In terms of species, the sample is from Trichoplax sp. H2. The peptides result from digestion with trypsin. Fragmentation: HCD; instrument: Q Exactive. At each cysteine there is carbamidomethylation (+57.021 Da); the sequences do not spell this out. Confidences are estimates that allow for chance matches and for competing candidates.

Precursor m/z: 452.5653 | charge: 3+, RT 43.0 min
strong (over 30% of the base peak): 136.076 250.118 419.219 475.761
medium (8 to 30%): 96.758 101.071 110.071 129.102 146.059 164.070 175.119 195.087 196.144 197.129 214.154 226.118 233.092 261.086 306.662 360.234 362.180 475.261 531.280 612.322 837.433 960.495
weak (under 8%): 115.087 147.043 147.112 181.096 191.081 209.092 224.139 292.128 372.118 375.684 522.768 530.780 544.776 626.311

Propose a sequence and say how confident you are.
{"NYQLPQHDGKR": 0.99}

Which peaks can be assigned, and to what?
101.071 (imm Q), 110.071 (imm H), 136.076 (imm Y), 175.119 (y1), 226.118 (int(PQ)), 250.118 (a2), 261.086 (b2-NH3), 292.128 (int(YQ)), 306.662 (y5 2+), 360.234 (y3), 362.180 (y6-NH3 2+), 419.219 (y7 2+), 475.261 (y4), 475.761 (y8 2+), 530.780 (y9-H2O 2+), 531.280 (y9-NH3 2+), 612.322 (y5), 837.433 (y7)

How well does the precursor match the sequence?
Using the theoretical m/z of 452.5653, one obtains an error of -0.1 ppm.